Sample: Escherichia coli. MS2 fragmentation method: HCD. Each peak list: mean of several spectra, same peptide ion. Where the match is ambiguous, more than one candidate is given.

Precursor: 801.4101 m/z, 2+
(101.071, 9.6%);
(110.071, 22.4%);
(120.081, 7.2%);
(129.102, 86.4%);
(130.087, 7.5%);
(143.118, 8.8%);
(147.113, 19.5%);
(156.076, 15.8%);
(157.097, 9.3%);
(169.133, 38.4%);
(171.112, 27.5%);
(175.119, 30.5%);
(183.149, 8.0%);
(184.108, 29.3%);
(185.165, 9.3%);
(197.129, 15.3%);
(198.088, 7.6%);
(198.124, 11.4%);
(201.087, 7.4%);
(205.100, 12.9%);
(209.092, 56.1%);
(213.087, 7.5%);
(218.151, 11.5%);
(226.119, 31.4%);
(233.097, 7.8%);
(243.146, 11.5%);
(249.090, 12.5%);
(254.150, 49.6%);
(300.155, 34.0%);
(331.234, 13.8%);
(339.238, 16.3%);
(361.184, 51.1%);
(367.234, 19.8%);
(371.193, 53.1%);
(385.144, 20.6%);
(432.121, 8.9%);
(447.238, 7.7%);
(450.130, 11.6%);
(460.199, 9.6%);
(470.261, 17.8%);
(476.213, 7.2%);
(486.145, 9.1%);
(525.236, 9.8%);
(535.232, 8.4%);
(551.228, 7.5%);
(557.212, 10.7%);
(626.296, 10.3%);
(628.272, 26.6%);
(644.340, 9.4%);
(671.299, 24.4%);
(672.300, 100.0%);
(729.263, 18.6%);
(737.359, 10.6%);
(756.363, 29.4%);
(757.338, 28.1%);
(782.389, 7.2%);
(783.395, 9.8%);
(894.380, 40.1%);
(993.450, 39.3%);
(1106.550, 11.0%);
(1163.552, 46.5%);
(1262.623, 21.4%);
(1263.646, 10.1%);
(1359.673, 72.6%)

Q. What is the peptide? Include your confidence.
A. NKPVGIVSTTEDGER
Probability: 0.99

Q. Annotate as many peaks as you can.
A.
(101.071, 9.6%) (n/a);
(110.071, 22.4%) (n/a);
(120.081, 7.2%) (n/a);
(129.102, 86.4%) (n/a);
(130.087, 7.5%) (n/a);
(143.118, 8.8%) (n/a);
(147.113, 19.5%) (n/a);
(156.076, 15.8%) (n/a);
(157.097, 9.3%) (n/a);
(169.133, 38.4%) (n/a);
(171.112, 27.5%) (n/a);
(175.119, 30.5%) (y1);
(183.149, 8.0%) (n/a);
(184.108, 29.3%) (n/a);
(185.165, 9.3%) (n/a);
(197.129, 15.3%) (n/a);
(198.088, 7.6%) (n/a);
(198.124, 11.4%) (n/a);
(201.087, 7.4%) (n/a);
(205.100, 12.9%) (n/a);
(209.092, 56.1%) (n/a);
(213.087, 7.5%) (n/a);
(218.151, 11.5%) (n/a);
(226.119, 31.4%) (b2-NH3);
(233.097, 7.8%) (n/a);
(243.146, 11.5%) (b2);
(249.090, 12.5%) (n/a);
(254.150, 49.6%) (int(PVG));
(300.155, 34.0%) (n/a);
(331.234, 13.8%) (n/a);
(339.238, 16.3%) (n/a);
(361.184, 51.1%) (y3);
(367.234, 19.8%) (int(PVGI));
(371.193, 53.1%) (n/a);
(385.144, 20.6%) (n/a);
(432.121, 8.9%) (n/a);
(447.238, 7.7%) (n/a);
(450.130, 11.6%) (n/a);
(460.199, 9.6%) (n/a);
(470.261, 17.8%) (n/a);
(476.213, 7.2%) (y4);
(486.145, 9.1%) (n/a);
(525.236, 9.8%) (n/a);
(535.232, 8.4%) (n/a);
(551.228, 7.5%) (n/a);
(557.212, 10.7%) (n/a);
(626.296, 10.3%) (n/a);
(628.272, 26.6%) (n/a);
(644.340, 9.4%) (n/a);
(671.299, 24.4%) (n/a);
(672.300, 100.0%) (n/a);
(729.263, 18.6%) (n/a);
(737.359, 10.6%) (n/a);
(756.363, 29.4%) (n/a);
(757.338, 28.1%) (n/a);
(782.389, 7.2%) (n/a);
(783.395, 9.8%) (n/a);
(894.380, 40.1%) (y8);
(993.450, 39.3%) (y9);
(1106.550, 11.0%) (n/a);
(1163.552, 46.5%) (y11);
(1262.623, 21.4%) (y12);
(1263.646, 10.1%) (y12 isotope);
(1359.673, 72.6%) (y13)

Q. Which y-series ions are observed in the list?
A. y1, y3, y4, y8, y9, y11, y12 and y13.

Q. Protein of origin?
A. Dual-specificity RNA pseudouridine synthase RluF (rluF, P32684), residues 73 to 87.

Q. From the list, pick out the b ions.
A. b2.

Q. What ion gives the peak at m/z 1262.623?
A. The annotation at m/z 1262.623 is y12, which stands for the last 12 residues (VGIVSTTEDGER), charge 1+.